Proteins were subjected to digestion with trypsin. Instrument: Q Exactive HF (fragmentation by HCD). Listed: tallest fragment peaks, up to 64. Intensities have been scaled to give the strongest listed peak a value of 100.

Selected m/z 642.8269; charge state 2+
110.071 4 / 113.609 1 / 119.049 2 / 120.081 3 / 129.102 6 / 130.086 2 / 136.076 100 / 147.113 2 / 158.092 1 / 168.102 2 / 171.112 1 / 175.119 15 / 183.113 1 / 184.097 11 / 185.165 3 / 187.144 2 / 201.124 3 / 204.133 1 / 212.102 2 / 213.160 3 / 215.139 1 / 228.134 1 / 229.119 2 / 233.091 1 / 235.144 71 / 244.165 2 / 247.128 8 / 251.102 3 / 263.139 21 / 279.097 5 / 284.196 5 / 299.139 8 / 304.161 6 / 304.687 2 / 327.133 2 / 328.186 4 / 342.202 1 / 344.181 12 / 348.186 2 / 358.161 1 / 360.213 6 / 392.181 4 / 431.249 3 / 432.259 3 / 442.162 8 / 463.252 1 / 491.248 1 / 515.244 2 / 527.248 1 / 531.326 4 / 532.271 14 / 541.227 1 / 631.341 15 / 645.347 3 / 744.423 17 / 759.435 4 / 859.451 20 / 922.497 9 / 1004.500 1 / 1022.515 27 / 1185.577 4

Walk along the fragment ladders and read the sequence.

The neutral mass is 1283.639 Da for the 2+ precursor at m/z 642.8269.

y ions read from the C-terminal end; the starting point is water plus a proton (19.018):
y1 175.119: +156.101 = R
y2 304.161: +129.042 = E
y 532.271: +228.110 = maybe D + L/I, or E + V, or M + P; order not shown
y 631.341: +99.070 = V
y 744.423: +113.082 = L/I
y 859.451: +115.028 = D
y 1022.515: +163.064 = Y
y 1185.577: +163.062 = Y
From the last y ion up to MH+: 99.07 = V

From the N-terminus, the b series, with one proton (1.007) as its origin:
b2 263.139: +262.132 = maybe V + Y; order not shown
b4 541.227: +278.088 = maybe D + Y, or M + M(+15.99); order not shown

Together the steps give VYYDLV<gap 228.110>ER, with each open stretch written as its mass. L = Leu or Ile.

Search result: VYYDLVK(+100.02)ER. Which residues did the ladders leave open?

K(+100.02) weighs 228.111, for the gap of 228.110.
Peptide mass: 1283.640 Da (calculated).

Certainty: firm
Peaks accounted for: 136.076: immonium Y; 158.092: y1-17; 175.119: y1; 185.165: internal LV-28; 201.124: internal DL-28; 213.160: internal LV; 229.119: internal DL; 235.144: a2; 251.102: internal YD-28; 263.139: b2; 279.097: internal YD; 299.139: internal YY-28; 304.161: y2; 327.133: internal YY; 328.186: internal VK(+100.02); 358.161: internal K(+100.02)E; 392.181: internal YDL; 442.162: internal YYD; 491.248: b7(2+); 515.244: y3-17; 532.271: y3; 541.227: b4; 631.341: y4; 744.423: y5; 859.451: y6; 1004.500: y7-18; 1022.515: y7; 1185.577: y8